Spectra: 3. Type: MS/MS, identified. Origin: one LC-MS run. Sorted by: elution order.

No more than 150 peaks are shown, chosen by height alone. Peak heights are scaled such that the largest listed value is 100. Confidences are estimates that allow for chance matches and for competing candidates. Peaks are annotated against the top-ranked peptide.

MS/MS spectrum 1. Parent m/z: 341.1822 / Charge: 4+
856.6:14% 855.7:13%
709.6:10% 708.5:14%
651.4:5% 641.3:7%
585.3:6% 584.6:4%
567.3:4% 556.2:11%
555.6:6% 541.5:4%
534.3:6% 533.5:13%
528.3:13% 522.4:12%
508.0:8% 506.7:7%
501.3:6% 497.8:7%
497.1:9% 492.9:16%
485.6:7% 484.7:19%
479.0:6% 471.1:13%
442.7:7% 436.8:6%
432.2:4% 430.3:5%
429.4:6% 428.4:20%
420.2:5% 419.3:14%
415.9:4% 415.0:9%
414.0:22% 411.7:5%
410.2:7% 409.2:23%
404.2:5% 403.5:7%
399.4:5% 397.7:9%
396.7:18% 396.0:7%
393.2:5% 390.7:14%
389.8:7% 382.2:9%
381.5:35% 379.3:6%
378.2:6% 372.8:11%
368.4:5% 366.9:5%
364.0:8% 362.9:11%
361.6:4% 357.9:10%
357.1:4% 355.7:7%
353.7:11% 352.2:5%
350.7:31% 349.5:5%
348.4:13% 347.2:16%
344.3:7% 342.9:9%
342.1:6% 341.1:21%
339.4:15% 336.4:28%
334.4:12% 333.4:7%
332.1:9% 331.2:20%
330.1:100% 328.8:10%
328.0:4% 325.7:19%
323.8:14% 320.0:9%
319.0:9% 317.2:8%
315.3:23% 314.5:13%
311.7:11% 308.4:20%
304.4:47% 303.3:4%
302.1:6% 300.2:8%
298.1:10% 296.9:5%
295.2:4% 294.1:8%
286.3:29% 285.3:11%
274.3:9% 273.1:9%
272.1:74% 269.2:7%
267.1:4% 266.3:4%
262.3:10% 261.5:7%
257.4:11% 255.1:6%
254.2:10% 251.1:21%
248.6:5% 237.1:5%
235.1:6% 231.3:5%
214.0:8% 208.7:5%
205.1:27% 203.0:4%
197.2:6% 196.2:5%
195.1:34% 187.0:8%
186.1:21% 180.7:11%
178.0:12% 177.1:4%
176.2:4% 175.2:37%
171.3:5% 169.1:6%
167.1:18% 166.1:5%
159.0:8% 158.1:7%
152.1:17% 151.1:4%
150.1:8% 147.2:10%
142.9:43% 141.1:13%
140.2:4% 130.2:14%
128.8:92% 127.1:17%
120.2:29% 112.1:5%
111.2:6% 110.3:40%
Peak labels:
175.2,y1 +R
272.1,y2 +P
409.2,y3 +H
522.4,y4 +L
651.4,y5 +E
708.5,y6 +G
428.4,y7(2+) +F
350.7,y9(3+) +GH
214.0,b2 +NV
186.1,a2
285.3,a3
254.2,b5(2+) or y2-18
110.3,immonium H
120.2,immonium F
410.2,y3 M+1
Likeliest peptide: NVVGHFGELHPR
Confidence: 0.98
Alternatives: none found
Species: Methylorubrum extorquens
Order not fixed by the main ion series: N1-V2, G4-H5

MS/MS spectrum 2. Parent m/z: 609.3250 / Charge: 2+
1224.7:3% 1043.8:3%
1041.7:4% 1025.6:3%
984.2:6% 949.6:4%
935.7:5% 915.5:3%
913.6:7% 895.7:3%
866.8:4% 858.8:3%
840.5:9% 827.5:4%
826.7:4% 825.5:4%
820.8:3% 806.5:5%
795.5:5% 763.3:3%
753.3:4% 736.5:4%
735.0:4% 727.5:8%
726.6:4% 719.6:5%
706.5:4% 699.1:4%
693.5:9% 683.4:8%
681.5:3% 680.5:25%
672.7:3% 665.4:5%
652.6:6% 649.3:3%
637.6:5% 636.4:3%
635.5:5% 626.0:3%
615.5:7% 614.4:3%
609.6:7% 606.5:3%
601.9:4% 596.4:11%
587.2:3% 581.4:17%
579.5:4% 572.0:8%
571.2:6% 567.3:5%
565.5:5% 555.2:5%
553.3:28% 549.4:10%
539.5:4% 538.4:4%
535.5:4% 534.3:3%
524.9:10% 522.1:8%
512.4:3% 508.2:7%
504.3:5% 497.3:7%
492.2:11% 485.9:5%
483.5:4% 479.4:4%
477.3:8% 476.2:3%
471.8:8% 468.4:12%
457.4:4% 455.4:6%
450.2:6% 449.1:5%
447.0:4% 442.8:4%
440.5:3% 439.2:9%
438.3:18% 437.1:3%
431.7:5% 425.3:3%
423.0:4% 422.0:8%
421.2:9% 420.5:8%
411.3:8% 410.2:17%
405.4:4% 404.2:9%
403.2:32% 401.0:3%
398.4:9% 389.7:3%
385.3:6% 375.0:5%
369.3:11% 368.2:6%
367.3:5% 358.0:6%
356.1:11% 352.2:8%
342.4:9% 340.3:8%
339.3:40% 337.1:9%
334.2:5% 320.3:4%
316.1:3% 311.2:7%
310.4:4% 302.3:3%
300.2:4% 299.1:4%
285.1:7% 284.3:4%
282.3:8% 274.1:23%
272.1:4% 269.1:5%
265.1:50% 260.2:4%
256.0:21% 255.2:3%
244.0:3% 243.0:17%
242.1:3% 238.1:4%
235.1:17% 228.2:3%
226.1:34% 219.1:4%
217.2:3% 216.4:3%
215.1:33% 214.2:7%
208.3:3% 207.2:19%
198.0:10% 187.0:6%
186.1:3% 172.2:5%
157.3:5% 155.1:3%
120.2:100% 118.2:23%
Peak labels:
118.2,y1 +V
265.1,y2 +F
352.2,y3 +S
538.4,y5 +DA
243.0,b2 +LE
468.4,b4 +PQ
581.4,b5 +L
680.5,b6 +V
795.5,b7 +D
215.1,a2
120.2,immonium F
681.5,b6 M+1
Likeliest peptide: LEPQLVDASFV
Confidence: 0.99
Alternatives: none found
Species: Methylorubrum extorquens
Order not fixed by the main ion series: L1-E2, P3-Q4

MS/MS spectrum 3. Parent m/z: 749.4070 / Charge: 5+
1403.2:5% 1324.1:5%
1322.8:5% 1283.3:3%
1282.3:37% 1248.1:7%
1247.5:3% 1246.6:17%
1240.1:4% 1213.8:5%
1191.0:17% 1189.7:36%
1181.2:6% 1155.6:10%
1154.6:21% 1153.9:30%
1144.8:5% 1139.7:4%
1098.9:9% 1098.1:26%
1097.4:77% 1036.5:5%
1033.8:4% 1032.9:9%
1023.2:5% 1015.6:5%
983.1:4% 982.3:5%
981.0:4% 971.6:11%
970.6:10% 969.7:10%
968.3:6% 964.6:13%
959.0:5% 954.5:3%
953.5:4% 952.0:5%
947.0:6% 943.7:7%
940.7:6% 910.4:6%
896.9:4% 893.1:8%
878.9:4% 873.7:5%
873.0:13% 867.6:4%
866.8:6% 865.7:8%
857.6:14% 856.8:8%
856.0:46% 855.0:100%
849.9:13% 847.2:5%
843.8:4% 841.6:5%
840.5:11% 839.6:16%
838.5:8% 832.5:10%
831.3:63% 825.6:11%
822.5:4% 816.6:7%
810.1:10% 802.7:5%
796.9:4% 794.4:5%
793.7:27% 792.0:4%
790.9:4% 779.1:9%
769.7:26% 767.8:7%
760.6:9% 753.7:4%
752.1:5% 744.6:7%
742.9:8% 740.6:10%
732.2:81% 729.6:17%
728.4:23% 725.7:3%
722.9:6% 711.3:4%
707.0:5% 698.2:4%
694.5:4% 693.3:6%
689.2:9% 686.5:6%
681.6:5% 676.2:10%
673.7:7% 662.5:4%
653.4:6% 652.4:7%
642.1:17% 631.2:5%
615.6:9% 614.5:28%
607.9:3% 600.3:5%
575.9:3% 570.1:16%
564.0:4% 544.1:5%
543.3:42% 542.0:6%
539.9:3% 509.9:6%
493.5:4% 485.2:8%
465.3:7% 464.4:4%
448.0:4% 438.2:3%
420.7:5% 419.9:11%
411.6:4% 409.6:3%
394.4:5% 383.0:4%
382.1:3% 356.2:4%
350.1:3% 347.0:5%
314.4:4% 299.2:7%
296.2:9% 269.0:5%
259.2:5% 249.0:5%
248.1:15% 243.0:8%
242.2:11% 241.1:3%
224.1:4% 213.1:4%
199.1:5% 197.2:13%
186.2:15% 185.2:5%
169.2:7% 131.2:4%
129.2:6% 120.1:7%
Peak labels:
248.1,y2 +TK
543.3,y5 +PVV
728.4,y7 +NA
600.3,b5
740.6,b13(2+)
1097.4,b19(2+)
1153.9,b20(2+) +I
769.7,b20(3+)
831.3,b22(3+) +AN
855.0,b23(3+) +A
1032.9,y19(2+) or b18(2+)
544.1,y5 M+1
Likeliest peptide: FDISHPKPIDEAELSRVEEIANAVLLQNAPVVTK
Confidence: 0.99
Alternatives: none found
Species: Methylorubrum extorquens
Order not fixed by the main ion series: F1-H5, P6-E13, L14-E19, A21-N22, V24-Q27, N28-A29, P30-V32, T33-K34

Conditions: Species of origin: Methylorubrum extorquens PA1. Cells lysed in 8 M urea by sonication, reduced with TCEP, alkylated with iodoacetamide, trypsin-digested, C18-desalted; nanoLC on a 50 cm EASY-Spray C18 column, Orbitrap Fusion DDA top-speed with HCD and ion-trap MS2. Sample conditions: strain: PA1; material: bacterial cells. The peptides result from digestion with trypsin. Acquisition details: instrument Orbitrap Fusion, fragmentation HCD. Low-resolution MS/MS; allow 0.5 m/z on fragment masses.